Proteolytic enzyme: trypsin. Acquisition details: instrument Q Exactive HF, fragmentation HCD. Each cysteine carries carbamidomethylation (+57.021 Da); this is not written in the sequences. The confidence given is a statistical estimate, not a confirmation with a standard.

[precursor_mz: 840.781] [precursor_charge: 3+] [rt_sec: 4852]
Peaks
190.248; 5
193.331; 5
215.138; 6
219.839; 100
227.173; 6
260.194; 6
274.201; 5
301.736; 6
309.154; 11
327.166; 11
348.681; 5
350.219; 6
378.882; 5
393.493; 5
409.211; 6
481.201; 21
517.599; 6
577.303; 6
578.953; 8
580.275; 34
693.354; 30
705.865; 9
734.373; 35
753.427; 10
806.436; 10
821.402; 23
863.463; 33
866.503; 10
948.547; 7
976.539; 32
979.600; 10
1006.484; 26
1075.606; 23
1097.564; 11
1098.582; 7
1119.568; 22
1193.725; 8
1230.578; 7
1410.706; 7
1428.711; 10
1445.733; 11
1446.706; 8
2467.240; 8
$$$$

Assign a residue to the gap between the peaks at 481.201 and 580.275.
For a gap of 99.074, the match is valine (V), with residue mass 99.068.

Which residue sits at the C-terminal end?
K (lysine).

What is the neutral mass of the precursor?
The m/z less the proton mass (1.00728), all multiplied by 3, is 2519.321 Da.

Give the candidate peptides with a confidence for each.
DDIHVLIGLVPTQLNASPLDFDK (firm, 99%)

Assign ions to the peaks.
734.373 y6; 580.275 b5; 863.463 b8; 976.539 b9; 693.354 b6; 1006.484 y9; 1075.606 b10; 821.402 y7; 1119.568 y10; 481.201 b4; 309.154 internal PTQ-18; 1445.733 y13; 327.166 internal PTQ; 806.436 b7; 1428.711 y13-17; 948.547 a9; 1230.578 y11-17; 409.211 y3; 350.219 internal IHV; 227.173 internal LI

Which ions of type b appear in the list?
b4, b5, b6, b7, b8, b9 and b10.

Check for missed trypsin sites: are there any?
The peptide contains none.

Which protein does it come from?
Uncharacterized protein (Dmel\CG34206, A8DYL4), residues 26 to 48 (other genes whose proteins hold it: 1).

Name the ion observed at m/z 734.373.
Ion y6 is the peak at m/z 734.373: the last 6 residues (PLDFDK), charge 1+.